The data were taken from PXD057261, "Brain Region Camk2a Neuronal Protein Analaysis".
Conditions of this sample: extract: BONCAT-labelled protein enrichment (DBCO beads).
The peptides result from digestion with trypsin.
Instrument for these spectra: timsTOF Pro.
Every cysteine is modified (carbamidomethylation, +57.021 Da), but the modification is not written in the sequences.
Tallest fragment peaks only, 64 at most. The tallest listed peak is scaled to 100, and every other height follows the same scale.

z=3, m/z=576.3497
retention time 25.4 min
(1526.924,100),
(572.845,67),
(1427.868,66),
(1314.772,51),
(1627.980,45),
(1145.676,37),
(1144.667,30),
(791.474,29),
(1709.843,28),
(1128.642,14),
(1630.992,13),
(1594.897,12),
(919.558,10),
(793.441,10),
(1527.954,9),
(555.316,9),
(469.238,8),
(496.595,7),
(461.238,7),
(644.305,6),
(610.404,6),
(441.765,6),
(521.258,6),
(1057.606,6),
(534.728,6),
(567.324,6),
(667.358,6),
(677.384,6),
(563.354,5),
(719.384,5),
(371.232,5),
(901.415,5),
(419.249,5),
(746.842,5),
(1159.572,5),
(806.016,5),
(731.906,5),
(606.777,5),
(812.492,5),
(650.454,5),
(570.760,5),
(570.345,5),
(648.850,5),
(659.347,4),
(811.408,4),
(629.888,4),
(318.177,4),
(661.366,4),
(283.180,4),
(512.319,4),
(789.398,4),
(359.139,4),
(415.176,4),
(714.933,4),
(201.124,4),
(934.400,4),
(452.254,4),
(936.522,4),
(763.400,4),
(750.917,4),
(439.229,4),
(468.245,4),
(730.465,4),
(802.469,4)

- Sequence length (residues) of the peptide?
  It contains 16 residues.

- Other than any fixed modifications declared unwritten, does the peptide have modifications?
  No modifications to list.

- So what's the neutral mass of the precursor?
  Computed: 1726.027 Da. Method: (m/z − 1.00728) × 3.

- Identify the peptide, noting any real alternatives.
  #1 VTVLGIPQKPIITGYK - 0.98

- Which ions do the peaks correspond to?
  * 1526.924 = y14
* 572.845 = y10(2+)
* 1427.868 = y13
* 1314.772 = y12
* 1627.980 = y15
* 1145.676 = y10+i
* 1144.667 = y10
* 791.474 = y7
* 919.558 = y8
* 677.384 = y6-NH3
* 371.232 = int TVLG
* 570.345 = p-H2O(3+)
* 201.124 = b2
* 468.245 = y4

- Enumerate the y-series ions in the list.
  y4, y7, y8, y10, y12, y13, y14 and y15.

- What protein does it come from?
  Cell adhesion molecule 3 (Cadm3, Q99N28), residues 122 to 137.

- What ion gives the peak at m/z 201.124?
  m/z 201.124 is labelled b2, which refers to the first 2 residues (VT), charge 1+.

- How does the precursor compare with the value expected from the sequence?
  Error in ppm: -7.0 (calculated m/z 576.3537).